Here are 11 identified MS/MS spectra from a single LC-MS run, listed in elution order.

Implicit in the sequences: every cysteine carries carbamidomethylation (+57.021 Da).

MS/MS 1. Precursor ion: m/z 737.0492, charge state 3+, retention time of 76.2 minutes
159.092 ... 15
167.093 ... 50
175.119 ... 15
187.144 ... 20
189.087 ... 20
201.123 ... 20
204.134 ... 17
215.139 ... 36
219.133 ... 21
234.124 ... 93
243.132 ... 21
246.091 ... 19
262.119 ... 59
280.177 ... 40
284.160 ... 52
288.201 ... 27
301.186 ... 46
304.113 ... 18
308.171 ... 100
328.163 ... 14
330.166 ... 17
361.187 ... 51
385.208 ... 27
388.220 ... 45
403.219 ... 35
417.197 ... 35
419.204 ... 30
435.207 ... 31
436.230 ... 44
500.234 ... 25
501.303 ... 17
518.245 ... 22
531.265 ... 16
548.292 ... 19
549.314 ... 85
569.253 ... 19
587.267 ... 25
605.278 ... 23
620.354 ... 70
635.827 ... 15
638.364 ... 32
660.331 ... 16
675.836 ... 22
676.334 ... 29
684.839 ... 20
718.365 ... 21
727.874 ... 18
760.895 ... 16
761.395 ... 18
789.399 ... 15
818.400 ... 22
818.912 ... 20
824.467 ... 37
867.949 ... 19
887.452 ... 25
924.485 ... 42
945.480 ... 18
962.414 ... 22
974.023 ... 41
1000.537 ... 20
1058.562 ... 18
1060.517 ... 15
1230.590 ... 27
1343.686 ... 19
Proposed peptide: NFVLVDHGGSSGTISVHISPGK at M+1 (0.99)
Organism: Nematostella vectensis
Peak annotations: 204.13 -> y2 | 234.12 -> a2 | 262.12 -> b2 | 284.16 -> y3-NH3 | 301.19 -> y3 | 361.19 -> b3 | 388.22 -> y4 | 501.30 -> y5 | 620.35 -> y6-H2O | 638.36 -> y6 | 760.90 -> y16++ | 761.40 -> y16++ isotope | 818.40 -> y17++ | 824.47 -> y8 | 867.95 -> y18++ | 924.49 -> y19++ | 945.48 -> b19-H2O++ | 974.02 -> y20++

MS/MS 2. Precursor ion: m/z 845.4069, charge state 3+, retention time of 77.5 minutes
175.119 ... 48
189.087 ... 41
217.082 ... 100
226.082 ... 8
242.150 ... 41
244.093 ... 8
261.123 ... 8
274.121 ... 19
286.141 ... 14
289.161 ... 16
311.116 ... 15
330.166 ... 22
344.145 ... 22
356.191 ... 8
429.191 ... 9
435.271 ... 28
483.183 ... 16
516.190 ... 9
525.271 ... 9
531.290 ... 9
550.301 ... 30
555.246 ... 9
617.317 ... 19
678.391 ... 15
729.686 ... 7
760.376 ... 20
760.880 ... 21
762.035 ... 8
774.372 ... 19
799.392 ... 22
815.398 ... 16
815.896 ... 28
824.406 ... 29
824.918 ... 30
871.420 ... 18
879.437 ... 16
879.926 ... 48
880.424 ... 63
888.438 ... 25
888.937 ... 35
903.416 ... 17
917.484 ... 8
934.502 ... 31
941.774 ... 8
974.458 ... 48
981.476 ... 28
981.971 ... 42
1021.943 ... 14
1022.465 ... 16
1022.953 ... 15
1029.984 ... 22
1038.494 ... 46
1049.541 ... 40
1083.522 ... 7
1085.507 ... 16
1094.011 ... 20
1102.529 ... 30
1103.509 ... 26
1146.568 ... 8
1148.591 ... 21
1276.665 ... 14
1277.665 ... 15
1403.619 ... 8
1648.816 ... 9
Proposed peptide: SELQNWQQNEQVDQQKDFIR at M+1 (0.99)
Organism: Nematostella vectensis
Peak annotations: 175.12 -> y1 | 189.09 -> a2 | 217.08 -> b2 | 226.08 -> int(NE-H2O) | 242.15 -> int(LQ) | 244.09 -> int(NE) | 330.17 -> b3 | 356.19 -> int(LQN) | 429.19 -> int(QNW) | 435.27 -> y3 | 525.27 -> y8++ | 550.30 -> y4 | 555.25 -> b5-NH3 | 678.39 -> y5 | 760.38 -> y12++ | 760.88 -> y12++ isotope | 815.40 -> y13-H2O++ | 815.90 -> y13-NH3++ | 824.41 -> y13++ | 879.44 -> y14-H2O++ | 879.93 -> y14-NH3++ | 880.42 -> y14-NH3++ isotope | 888.44 -> y14++ | 888.94 -> y14++ isotope | 917.48 -> y7-NH3 | 934.50 -> y7 | 981.48 -> y15++ | 981.97 -> y15++ isotope | 1029.98 -> y16-NH3++ | 1038.49 -> y16++ | 1049.54 -> y8 | 1094.01 -> y17-NH3++ | 1102.53 -> y17++ | 1148.59 -> y9 | 1276.67 -> y10 | 1277.67 -> y10 isotope

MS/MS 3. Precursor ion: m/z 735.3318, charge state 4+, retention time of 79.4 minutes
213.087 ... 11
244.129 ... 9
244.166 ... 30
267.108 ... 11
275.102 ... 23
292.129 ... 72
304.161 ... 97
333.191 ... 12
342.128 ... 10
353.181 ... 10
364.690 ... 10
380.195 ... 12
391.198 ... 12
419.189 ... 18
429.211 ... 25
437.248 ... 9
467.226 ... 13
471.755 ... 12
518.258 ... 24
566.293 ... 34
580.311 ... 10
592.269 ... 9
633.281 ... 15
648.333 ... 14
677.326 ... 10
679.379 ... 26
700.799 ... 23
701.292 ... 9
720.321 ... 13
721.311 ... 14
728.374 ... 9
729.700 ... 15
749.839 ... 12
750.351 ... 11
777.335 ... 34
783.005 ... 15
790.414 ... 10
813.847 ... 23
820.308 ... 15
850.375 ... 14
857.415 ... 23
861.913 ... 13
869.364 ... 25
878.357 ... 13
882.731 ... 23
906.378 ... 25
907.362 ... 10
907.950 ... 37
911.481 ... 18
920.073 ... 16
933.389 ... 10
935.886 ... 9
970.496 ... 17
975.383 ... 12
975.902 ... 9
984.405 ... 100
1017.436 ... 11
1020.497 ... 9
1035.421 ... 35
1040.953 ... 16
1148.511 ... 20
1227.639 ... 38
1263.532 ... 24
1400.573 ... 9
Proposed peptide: YQVSIHEIPDEPEHDIEEGSDVDER at M+1 (0.99)
Organism: Nematostella vectensis
Peak annotations: 213.09 -> int(PD) | 267.11 -> int(HE) | 275.10 -> b2-NH3 | 292.13 -> b2 | 304.16 -> y2 | 342.13 -> int(PDE) | 364.69 -> b6++ | 380.20 -> int(IHE) | 391.20 -> b3 | 419.19 -> y3 | 429.21 -> b7++ | 437.25 -> int(VSIH) | 467.23 -> int(SIHE) | 518.26 -> y4 | 592.27 -> int(PEHDI) | 633.28 -> y5 | 700.80 -> y12++ | 720.32 -> y6 | 721.31 -> int(PEHDIE) | 728.37 -> b6 | 777.34 -> y7 | 783.01 -> y20+++ | 813.85 -> y14++ | 857.42 -> b7 | 869.36 -> y15-H2O++ | 878.36 -> y15++ | 882.73 -> y23+++ | 906.38 -> y8 | 935.89 -> y16++ | 970.50 -> b8 | 975.90 -> y17-NH3++ | 984.41 -> y17++ | 1035.42 -> y9 | 1040.95 -> y18++ | 1148.51 -> y10 | 1263.53 -> y11 | 1400.57 -> y12

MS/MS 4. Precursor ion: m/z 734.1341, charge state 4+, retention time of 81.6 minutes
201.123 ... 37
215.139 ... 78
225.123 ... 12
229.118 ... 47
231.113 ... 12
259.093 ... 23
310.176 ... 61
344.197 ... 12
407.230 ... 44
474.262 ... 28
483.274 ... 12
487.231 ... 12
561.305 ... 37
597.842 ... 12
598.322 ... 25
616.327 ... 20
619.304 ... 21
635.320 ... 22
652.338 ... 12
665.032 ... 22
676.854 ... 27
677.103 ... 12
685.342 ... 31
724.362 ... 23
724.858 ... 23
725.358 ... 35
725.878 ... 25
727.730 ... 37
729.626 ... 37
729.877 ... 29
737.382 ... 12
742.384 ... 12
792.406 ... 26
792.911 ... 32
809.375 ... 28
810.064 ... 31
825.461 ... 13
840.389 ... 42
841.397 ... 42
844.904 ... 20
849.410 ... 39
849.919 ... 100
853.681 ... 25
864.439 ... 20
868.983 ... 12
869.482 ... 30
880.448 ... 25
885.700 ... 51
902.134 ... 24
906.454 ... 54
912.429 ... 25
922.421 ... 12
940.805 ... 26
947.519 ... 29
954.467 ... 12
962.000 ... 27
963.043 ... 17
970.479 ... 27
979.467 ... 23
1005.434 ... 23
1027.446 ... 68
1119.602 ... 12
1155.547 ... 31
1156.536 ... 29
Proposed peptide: LDIKEHSGLQLDTLTLKDTNCQVYK at M+1 (0.99)
Organism: Nematostella vectensis
Peak annotations: 201.12 -> a2 | 229.12 -> b2 | 310.18 -> y2 | 561.31 -> b10++ | 676.85 -> y23++++ | 677.10 -> y23++++ isotope | 685.34 -> y11++ | 725.88 -> b13++ | 729.63 -> precursor-NH3++++ | 729.88 -> precursor-NH3++++ isotope | 792.41 -> y13++ | 792.91 -> y13++ isotope | 841.40 -> y14-NH3++ | 849.92 -> y14++ | 864.44 -> y22+++ | 880.45 -> b8 | 902.13 -> y23+++ | 906.45 -> y15++ | 912.43 -> y7 | 970.48 -> y16++ | 1027.45 -> y8 | 1155.55 -> y9

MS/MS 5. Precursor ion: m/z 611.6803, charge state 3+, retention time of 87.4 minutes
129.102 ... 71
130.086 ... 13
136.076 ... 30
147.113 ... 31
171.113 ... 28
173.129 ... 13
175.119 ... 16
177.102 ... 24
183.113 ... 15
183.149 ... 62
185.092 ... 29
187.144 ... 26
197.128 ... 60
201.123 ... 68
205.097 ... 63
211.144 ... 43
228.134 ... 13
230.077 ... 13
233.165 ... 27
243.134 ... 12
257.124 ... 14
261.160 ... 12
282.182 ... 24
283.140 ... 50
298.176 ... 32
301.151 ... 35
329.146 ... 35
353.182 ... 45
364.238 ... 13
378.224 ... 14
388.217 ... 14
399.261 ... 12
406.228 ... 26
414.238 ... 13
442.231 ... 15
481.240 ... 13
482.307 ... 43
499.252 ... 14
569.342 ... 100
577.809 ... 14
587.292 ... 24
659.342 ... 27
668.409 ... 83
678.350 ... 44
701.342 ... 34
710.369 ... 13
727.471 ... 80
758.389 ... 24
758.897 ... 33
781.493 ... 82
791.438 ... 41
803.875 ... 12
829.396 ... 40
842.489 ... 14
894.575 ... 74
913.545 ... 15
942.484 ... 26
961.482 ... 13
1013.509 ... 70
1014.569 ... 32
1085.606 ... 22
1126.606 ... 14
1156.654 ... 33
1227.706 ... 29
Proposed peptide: FGVTTVAAATADPLEIKK at M+1 (0.99)
Organism: Nematostella vectensis
Peak annotations: 129.10 -> y1-H2O | 130.09 -> y1-NH3 | 147.11 -> y1 | 177.10 -> a2 | 205.10 -> b2 | 364.24 -> y6++ | 727.47 -> y6 | 842.49 -> y7 | 913.55 -> y8 | 1014.57 -> y9 | 1085.61 -> y10 | 1156.65 -> y11 | 1227.71 -> y12

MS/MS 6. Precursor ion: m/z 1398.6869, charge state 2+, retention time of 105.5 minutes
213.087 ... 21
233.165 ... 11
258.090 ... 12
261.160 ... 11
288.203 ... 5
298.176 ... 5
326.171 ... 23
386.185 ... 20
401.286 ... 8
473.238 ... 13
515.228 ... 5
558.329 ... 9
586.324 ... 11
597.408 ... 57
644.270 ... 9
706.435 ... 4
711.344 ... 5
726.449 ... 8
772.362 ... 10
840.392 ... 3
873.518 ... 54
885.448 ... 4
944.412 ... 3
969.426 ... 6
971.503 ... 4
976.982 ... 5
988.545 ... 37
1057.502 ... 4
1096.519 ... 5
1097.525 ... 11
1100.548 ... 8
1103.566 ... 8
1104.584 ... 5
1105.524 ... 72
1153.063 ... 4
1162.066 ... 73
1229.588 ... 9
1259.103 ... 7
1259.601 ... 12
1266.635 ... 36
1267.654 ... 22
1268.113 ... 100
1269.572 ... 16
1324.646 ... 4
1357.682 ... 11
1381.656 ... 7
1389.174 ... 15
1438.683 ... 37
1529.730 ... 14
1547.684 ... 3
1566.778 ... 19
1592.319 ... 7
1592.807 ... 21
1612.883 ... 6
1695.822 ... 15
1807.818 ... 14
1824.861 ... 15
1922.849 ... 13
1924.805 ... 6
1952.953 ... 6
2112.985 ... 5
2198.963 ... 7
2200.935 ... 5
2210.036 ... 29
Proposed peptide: FLPDLPCKEEKGDYDDFEPVLLR at M+1 (0.99)
Organism: Nematostella vectensis
Peak annotations: 213.09 -> int(PD) | 233.17 -> a2 | 258.09 -> int(PC) | 261.16 -> b2 | 288.20 -> y2 | 326.17 -> int(LPD) | 386.19 -> int(PCK) | 401.29 -> y3 | 473.24 -> b4 | 515.23 -> int(PCKE) | 558.33 -> a5 | 586.32 -> b5 | 597.41 -> y5 | 644.27 -> int(PCKEE) | 711.34 -> int(PDLPCK) | 726.45 -> y6 | 772.36 -> int(PCKEEK) | 873.52 -> y7 | 971.50 -> b8 | 976.98 -> y16++ | 988.55 -> y8 | 1096.52 -> y18-H2O++ | 1100.55 -> b9 | 1103.57 -> y9 | 1105.52 -> y18++ | 1153.06 -> y19-H2O++ | 1162.07 -> y19++ | 1229.59 -> b10 | 1259.10 -> y21-H2O++ | 1259.60 -> y21-NH3++ | 1266.64 -> y10 | 1268.11 -> y21++ | 1324.65 -> y22++ | 1357.68 -> b11 | 1381.66 -> y11 | 1389.17 -> precursor-H2O++ | 1438.68 -> y12 | 1529.73 -> b13 | 1566.78 -> y13 | 1695.82 -> y14 | 1807.82 -> b15 | 1824.86 -> y15 | 1922.85 -> b16 | 1952.95 -> y16 | 2112.99 -> y17 | 2198.96 -> b18 | 2210.04 -> y18

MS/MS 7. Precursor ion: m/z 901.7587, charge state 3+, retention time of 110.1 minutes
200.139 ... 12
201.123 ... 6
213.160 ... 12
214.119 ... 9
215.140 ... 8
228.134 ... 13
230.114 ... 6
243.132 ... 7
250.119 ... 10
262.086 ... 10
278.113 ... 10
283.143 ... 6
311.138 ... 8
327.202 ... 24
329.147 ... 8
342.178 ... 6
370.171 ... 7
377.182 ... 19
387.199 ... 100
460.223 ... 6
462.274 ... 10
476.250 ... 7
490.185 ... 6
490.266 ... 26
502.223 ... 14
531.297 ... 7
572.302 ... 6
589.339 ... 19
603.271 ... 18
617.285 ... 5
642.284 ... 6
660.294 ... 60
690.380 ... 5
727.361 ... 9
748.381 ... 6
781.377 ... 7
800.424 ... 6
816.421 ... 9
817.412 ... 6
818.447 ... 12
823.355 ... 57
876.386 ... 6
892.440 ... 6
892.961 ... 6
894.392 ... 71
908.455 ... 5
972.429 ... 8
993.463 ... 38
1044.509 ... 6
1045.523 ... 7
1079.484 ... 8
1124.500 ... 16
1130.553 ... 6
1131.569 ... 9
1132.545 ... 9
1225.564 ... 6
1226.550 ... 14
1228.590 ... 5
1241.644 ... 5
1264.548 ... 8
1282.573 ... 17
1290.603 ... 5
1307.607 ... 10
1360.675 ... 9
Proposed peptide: IVNYVTQSTDEGLGTMVAYGTDPDR at M+1 (0.99)
Organism: Nematostella vectensis
Peak annotations: 201.12 -> int(VT) | 213.16 -> b2 | 214.12 -> int(VN) | 228.13 -> int(GLG) | 230.11 -> int(TQ) | 250.12 -> int(NY-CO) | 278.11 -> int(NY) | 327.20 -> b3 | 370.17 -> y3-NH3 | 377.18 -> int(VNY) | 387.20 -> y3 | 462.27 -> a4 | 476.25 -> int(VNYV) | 490.27 -> b4 | 502.22 -> y4 | 572.30 -> b5-NH3 | 589.34 -> b5 | 603.27 -> y5 | 642.28 -> y6-H2O | 660.29 -> y6 | 690.38 -> b6 | 800.42 -> b7-H2O | 818.45 -> b7 | 823.36 -> y7 | 876.39 -> y8-H2O | 894.39 -> y8 | 993.46 -> y9 | 1124.50 -> y10 | 1225.56 -> y11 | 1264.55 -> y12-H2O | 1282.57 -> y12 | 1290.60 -> b12-NH3 | 1307.61 -> b12

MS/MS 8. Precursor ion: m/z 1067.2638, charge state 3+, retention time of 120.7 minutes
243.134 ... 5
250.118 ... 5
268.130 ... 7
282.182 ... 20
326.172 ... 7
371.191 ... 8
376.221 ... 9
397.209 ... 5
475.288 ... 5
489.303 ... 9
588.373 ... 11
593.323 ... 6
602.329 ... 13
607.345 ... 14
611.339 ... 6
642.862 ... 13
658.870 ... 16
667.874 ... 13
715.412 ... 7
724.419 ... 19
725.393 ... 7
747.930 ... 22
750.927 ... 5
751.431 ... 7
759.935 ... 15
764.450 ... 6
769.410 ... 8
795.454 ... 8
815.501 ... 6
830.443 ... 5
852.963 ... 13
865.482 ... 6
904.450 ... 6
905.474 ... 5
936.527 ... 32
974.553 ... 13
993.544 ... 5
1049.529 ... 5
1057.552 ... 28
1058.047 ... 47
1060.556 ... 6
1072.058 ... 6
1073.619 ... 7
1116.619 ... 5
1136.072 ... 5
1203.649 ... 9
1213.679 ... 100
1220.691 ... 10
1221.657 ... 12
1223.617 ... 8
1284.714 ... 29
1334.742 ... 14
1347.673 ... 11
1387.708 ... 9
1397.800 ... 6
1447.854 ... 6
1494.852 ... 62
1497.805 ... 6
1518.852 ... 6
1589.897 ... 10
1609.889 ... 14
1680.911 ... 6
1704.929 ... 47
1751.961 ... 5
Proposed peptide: GRPLPSGVTAPSTILAADPIAPSDVNLVISAAK at M+1 (0.99)
Organism: Nematostella vectensis
Peak annotations: 282.18 -> int(PIA) | 326.17 -> int(DPI) | 371.19 -> int(LAAD) | 376.22 -> y4 | 397.21 -> int(ADPI) | 489.30 -> y5 | 588.37 -> y6 | 602.33 -> b13-H2O++ | 607.35 -> y12++ | 611.34 -> b13++ | 642.86 -> y13++ | 658.87 -> b14-H2O++ | 667.87 -> b14++ | 715.41 -> b15-H2O++ | 724.42 -> b15++ | 747.93 -> y15++ | 750.93 -> b16-H2O++ | 751.43 -> b16-NH3++ | 759.94 -> b16++ | 764.45 -> b8 | 795.45 -> b17++ | 815.50 -> y8 | 852.96 -> b18++ | 865.48 -> b9 | 936.53 -> b10 | 993.54 -> b21++ | 1116.62 -> y11 | 1203.65 -> b13-H2O | 1213.68 -> y12 | 1221.66 -> b13 | 1284.71 -> y13 | 1334.74 -> b14 | 1397.80 -> y14 | 1494.85 -> y15 | 1518.85 -> b16 | 1589.90 -> b17 | 1609.89 -> y16 | 1680.91 -> y17 | 1704.93 -> b18 | 1751.96 -> y18

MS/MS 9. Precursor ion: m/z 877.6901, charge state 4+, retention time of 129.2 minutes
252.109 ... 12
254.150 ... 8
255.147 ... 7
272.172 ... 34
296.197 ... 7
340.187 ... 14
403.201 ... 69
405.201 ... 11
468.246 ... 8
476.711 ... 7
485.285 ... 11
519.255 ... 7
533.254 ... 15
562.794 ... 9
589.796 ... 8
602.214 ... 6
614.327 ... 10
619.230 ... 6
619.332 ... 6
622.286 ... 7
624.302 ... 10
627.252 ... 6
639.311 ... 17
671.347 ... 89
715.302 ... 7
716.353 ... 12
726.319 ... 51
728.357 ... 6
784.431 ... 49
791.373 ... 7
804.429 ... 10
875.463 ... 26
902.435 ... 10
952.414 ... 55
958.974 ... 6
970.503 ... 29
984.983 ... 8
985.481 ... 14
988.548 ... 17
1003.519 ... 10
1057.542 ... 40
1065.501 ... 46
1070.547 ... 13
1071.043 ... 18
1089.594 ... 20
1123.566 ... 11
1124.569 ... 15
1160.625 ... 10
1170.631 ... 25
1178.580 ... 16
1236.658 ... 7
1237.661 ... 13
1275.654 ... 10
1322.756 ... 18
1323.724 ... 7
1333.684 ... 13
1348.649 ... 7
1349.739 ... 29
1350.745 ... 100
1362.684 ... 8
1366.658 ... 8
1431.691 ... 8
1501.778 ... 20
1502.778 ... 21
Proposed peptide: NHPYDVPEIISTPIEQGNPAYLSWIGENVPR at M+2 (0.85); or NHPYDVPEIISTPIEQGN(deam)PAYLSWIGENVPR at M+1 (0.10)
Deamidation and a 13C precursor both add about 1 Da.
Organism: Nematostella vectensis
Peak annotations under the best match: 252.11 -> b2 | 255.15 -> y2-NH3 | 272.17 -> y2 | 340.19 -> int(PEI) | 468.25 -> int(PIEQ) | 476.71 -> b8++ | 485.29 -> y4 | 533.25 -> b9++ | 589.80 -> b10++ | 614.33 -> y5 | 624.30 -> b11-H2O++ | 627.25 -> b5 | 639.31 -> int(PIEQGN) | 671.35 -> y6 | 726.32 -> b6 | 784.43 -> y7 | 952.41 -> b8 | 970.50 -> y8 | 1057.54 -> y9 | 1065.50 -> b9 | 1070.55 -> y19++ | 1071.04 -> y19++ isotope | 1170.63 -> y10 | 1178.58 -> b10 | 1333.68 -> y11 | 1348.65 -> b12-H2O | 1366.66 -> b12 | 1501.78 -> y13 | 1502.78 -> y13 isotope

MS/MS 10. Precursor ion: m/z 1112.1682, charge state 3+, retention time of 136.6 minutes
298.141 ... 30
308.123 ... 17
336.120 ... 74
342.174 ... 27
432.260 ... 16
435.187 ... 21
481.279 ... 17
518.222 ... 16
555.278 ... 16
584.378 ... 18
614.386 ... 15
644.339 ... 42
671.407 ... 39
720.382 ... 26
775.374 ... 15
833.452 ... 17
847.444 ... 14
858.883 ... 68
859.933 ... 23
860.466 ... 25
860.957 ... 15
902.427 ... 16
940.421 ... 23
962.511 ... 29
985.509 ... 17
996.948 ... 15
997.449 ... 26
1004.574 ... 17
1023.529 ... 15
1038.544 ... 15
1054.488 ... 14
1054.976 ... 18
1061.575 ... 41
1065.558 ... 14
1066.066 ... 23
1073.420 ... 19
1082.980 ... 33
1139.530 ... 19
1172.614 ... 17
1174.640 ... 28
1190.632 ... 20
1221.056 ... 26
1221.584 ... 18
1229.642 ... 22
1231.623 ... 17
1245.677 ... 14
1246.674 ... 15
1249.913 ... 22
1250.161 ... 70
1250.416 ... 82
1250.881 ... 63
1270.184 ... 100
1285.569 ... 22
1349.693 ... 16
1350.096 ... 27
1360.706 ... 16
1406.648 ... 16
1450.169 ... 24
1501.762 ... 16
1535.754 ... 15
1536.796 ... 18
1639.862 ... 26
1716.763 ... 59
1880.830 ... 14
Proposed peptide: DGYVSLEEYLGDLYPESEKEDEEPDWVK at M+1 (0.99)
Organism: Nematostella vectensis
Peak annotations: 308.12 -> a3 | 336.12 -> b3 | 432.26 -> y3 | 435.19 -> b4 | 644.34 -> y5 | 858.88 -> y14++ | 902.43 -> y7 | 940.42 -> y15++ | 996.95 -> y16++ | 997.45 -> y16++ isotope | 1054.49 -> y26+++ | 1082.98 -> y18++ | 1139.53 -> y19++ | 1221.06 -> y20++ | 1285.57 -> y21++ | 1350.10 -> y22++ | 1406.65 -> y23++ | 1450.17 -> y24++ | 1716.76 -> y14

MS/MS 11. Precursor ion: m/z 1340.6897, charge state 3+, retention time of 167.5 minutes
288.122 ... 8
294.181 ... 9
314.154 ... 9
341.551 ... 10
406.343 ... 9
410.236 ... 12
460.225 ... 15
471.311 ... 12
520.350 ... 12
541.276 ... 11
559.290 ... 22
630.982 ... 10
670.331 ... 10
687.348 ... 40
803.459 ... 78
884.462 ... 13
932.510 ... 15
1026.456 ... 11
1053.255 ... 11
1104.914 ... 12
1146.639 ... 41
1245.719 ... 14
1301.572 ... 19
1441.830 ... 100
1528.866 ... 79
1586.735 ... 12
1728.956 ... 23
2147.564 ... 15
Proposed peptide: MSLQVQP(ox)VDENFNNLEEWVTVSPVVTLEPADIIFK at M+3 (0.85)
Peak annotations: 294.18 -> y2 | 314.15 -> b3-H2O | 460.23 -> b4 | 520.35 -> y4 | 541.28 -> b5-H2O | 559.29 -> b5 | 687.35 -> b6 | 803.46 -> y7 | 932.51 -> y8 | 1146.64 -> y10 | 1245.72 -> y11 | 1441.83 -> y13 | 1528.87 -> y14

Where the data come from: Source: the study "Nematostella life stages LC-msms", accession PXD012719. In terms of species, the sample is from Nematostella vectensis. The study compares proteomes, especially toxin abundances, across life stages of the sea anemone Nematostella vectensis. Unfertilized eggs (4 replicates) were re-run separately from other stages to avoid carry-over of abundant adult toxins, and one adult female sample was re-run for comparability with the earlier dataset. Protein cleavage by trypsin. Instrument used: Q Exactive. Fragmentation used: HCD.